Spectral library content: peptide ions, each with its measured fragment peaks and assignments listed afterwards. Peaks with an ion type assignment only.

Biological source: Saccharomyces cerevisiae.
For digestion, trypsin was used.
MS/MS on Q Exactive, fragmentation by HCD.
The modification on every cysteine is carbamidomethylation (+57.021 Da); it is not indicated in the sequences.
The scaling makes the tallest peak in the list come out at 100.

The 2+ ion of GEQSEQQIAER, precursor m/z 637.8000
101.071 ... 79 = immonium Q
102.056 ... 17 = immonium E
158.092 ... 6 = y(1)-NH3
159.077 ... 44 = a(2)
175.120 ... 61 = y(1)
187.070 ... 58 = b(2)
198.087 ... 6 = QS-H2O internal
216.098 ... 14 = QS internal
240.098 ... 22 = EQ-H2O internal
257.126 ... 5 = QQ internal
258.107 ... 5 = EQ internal
304.160 ... 40 = y(2)
315.131 ... 8 = b(3)
345.140 ... 5 = EQS internal
375.199 ... 100 = y(3)
384.153 ... 7 = b(4)-H2O
402.160 ... 5 = b(4)
473.202 ... 7 = QSEQ internal
488.286 ... 48 = y(4)
535.764 ... 37 = y(9)-H2O++
598.333 ... 6 = y(5)-H2O
599.306 ... 5 = y(5)-NH3
616.344 ... 50 = y(5)
726.389 ... 8 = y(6)-H2O
727.375 ... 15 = y(6)-NH3
744.396 ... 63 = y(6)
873.449 ... 35 = y(7)
943.430 ... 5 = y(8)-NH3
960.482 ... 94 = y(8)
1071.505 ... 15 = y(9)-NH3
1088.540 ... 17 = y(9)
ID confidence: 99%

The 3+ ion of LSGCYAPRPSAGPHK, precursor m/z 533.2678
110.072 ... 9 = immonium H
129.102 ... 29 = y(1)-H2O
130.086 ... 12 = y(1)-NH3
133.043 ... 13 = immonium C(cam)
136.076 ... 28 = immonium Y
147.112 ... 25 = y(1)
173.128 ... 47 = a(2)
201.123 ... 29 = b(2)
218.058 ... 14 = GC internal
240.133 ... 8 = b(3)-H2O
305.090 ... 13 = SGC internal
381.122 ... 10 = GCY internal
381.224 ... 9 = y(3)
473.766 ... 20 = y(9)++
509.282 ... 26 = y(5)
590.815 ... 24 = y(11)++
670.822 ... 17 = y(12)++
690.335 ... 10 = y(13)-H2O++
693.370 ... 13 = y(7)
699.339 ... 71 = y(13)++
733.852 ... 23 = y(14)-H2O++
734.348 ... 31 = y(14)-NH3++
742.854 ... 92 = y(14)++
743.357 ... 100 = y(14)++ M+1
929.495 ... 9 = y(9)-NH3
946.513 ... 33 = y(9)
ID confidence: 99%

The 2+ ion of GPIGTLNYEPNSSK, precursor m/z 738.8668
127.086 ... 56 = a(2)
129.101 ... 21 = y(1)-H2O
130.085 ... 8 = y(1)-NH3
136.076 ... 5 = immonium Y
147.112 ... 19 = y(1)
155.081 ... 93 = b(2)
200.139 ... 5 = LN-CO internal
212.102 ... 11 = PN internal
215.137 ... 3 = TL internal
228.135 ... 5 = LN internal
234.144 ... 10 = y(2)
240.171 ... 17 = a(3)
250.154 ... 10 = b(3)-H2O
268.166 ... 16 = b(3)
321.175 ... 13 = y(3)
325.187 ... 8 = b(4)
408.225 ... 5 = b(5)-H2O
426.240 ... 3 = b(5)
435.219 ... 4 = y(4)
514.263 ... 8 = y(5)-H2O
515.249 ... 9 = y(5)-NH3
521.304 ... 5 = b(6)-H2O
532.268 ... 100 = y(5)
643.299 ... 16 = y(6)-H2O
661.311 ... 14 = y(6)
730.361 ... 4 = prec-NH3++
824.372 ... 22 = y(7)
938.420 ... 31 = y(8)
1051.498 ... 23 = y(9)
1152.553 ... 12 = y(10)
1191.559 ... 4 = y(11)-H2O
1192.535 ... 4 = y(11)-NH3
1209.559 ... 32 = y(11)
ID confidence: 99%